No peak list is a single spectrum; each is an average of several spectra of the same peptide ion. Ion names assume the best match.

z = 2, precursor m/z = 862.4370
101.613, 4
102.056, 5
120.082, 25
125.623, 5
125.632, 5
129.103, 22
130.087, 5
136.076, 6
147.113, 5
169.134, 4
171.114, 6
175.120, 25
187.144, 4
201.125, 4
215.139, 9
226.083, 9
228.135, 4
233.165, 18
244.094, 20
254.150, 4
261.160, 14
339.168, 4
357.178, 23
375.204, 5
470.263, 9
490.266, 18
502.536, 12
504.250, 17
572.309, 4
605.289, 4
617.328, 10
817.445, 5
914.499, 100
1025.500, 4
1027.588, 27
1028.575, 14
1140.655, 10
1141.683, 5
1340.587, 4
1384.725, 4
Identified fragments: 120.082 = immonium F; 175.120 = y1; 201.125 = int SL; 228.135 = int IN; 233.165 = a2; 261.160 = b2; 375.204 = b3; 490.266 = y4; 605.289 = y5; 817.445 = y7; 914.499 = y8; 1027.588 = y9; 1028.575 = y9 iso1; 1140.655 = y10
Likeliest peptide: FINE(ph)LLPVIDSLDR (0.99)
Explained intensity: 57%; Protein match: Protein GrpE (grpE, P09372); Position in protein: 91-104

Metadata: The sample material stems from Escherichia coli. Fragmentation was done with HCD.